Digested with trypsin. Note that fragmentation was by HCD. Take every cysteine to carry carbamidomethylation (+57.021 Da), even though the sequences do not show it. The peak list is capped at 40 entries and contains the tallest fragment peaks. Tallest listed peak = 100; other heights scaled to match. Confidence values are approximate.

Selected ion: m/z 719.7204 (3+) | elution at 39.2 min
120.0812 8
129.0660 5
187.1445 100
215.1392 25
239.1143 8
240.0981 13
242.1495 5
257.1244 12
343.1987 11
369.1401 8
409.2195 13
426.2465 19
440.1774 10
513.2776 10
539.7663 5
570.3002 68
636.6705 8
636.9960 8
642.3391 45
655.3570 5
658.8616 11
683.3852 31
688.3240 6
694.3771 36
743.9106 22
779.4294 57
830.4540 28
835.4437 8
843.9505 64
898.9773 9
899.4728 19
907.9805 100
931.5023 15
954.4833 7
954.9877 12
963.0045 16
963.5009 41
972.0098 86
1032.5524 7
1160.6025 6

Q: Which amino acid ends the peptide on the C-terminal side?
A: The residue is arginine (R).

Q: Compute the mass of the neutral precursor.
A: 2156.139 Da, where the mass equals 3 times (m/z − 1.00728).

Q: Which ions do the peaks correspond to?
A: y17 2+ (907.9805); a2 (187.1445); y18 2+ (972.0098); y6 (570.3002); y16 2+ (843.9505); y15 2+ (779.4294); y18-NH3 2+ (963.5009); y13 2+ (694.3771); y7 (683.3852); y8 (830.4540); b2 (215.1392); y14 2+ (743.9106); y17-NH3 2+ (899.4728); y4 (426.2465); y18-H2O 2+ (963.0045); y9 (931.5023); y4-NH3 (409.2195); QQ internal (257.1244); y12 2+ (658.8616); b3 (343.1987); y5 (513.2776); y17-H2O 2+ (898.9773); immonium F (120.0812); y16-NH3 2+ (835.4437); y10 (1032.5524); y11 (1160.6025); LQ internal (242.1495)

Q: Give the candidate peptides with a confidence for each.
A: TLQQEAVARQTTFLGSPGPR
Conf.: confident

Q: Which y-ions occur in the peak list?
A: y4, y5, y6, y7, y8, y9, y10, y11, y12, y13, y14, y15, y16, y17 and y18.

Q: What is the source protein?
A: Oxysterol-binding protein-related protein 5 (OSBPL5, Q9H0X9), residues 732 to 751.

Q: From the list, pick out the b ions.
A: b2 and b3.

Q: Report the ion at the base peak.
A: Identity of m/z 907.9805: y17 2+ - the last 17 residues (QEAVARQTTFLGSPGPR), charge 2+.